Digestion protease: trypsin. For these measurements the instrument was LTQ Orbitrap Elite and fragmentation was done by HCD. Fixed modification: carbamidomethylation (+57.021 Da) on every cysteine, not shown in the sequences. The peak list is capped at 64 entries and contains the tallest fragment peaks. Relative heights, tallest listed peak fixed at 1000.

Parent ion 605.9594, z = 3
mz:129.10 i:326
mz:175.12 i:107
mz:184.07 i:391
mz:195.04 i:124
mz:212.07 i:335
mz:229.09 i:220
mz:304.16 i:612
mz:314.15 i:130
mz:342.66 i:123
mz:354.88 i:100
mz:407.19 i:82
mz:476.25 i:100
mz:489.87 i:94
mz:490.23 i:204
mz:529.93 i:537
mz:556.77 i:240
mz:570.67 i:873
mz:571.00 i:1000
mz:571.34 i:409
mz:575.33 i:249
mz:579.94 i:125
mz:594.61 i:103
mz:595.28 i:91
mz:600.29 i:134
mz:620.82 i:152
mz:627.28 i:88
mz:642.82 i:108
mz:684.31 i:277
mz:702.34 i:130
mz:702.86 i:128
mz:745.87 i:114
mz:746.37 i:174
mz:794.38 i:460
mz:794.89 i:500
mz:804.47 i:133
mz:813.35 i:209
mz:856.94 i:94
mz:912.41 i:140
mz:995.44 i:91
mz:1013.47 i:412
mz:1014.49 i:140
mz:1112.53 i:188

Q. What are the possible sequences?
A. NNPSYKVTVEGHADER (confident)

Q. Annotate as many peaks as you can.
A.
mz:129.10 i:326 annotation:none
mz:175.12 i:107 annotation:y1
mz:184.07 i:391 annotation:none
mz:195.04 i:124 annotation:none
mz:212.07 i:335 annotation:b2-NH3
mz:229.09 i:220 annotation:b2
mz:304.16 i:612 annotation:y2
mz:314.15 i:130 annotation:y5++
mz:342.66 i:123 annotation:y6++
mz:354.88 i:100 annotation:none
mz:407.19 i:82 annotation:none
mz:476.25 i:100 annotation:int. PSYK
mz:489.87 i:94 annotation:none
mz:490.23 i:204 annotation:y4
mz:529.93 i:537 annotation:y14+++
mz:556.77 i:240 annotation:y10++
mz:570.67 i:873 annotation:none
mz:571.00 i:1000 annotation:none
mz:571.34 i:409 annotation:none
mz:575.33 i:249 annotation:none
mz:579.94 i:125 annotation:none
mz:594.61 i:103 annotation:none
mz:595.28 i:91 annotation:none
mz:600.29 i:134 annotation:p-NH3+++
mz:620.82 i:152 annotation:y11++
mz:627.28 i:88 annotation:y5
mz:642.82 i:108 annotation:none
mz:684.31 i:277 annotation:y6
mz:702.34 i:130 annotation:y12++
mz:702.86 i:128 annotation:none
mz:745.87 i:114 annotation:y13++
mz:746.37 i:174 annotation:y13++ 13C
mz:794.38 i:460 annotation:y14++
mz:794.89 i:500 annotation:none
mz:804.47 i:133 annotation:none
mz:813.35 i:209 annotation:y7
mz:856.94 i:94 annotation:none
mz:912.41 i:140 annotation:y8
mz:995.44 i:91 annotation:y9-H2O
mz:1013.47 i:412 annotation:y9
mz:1014.49 i:140 annotation:none
mz:1112.53 i:188 annotation:y10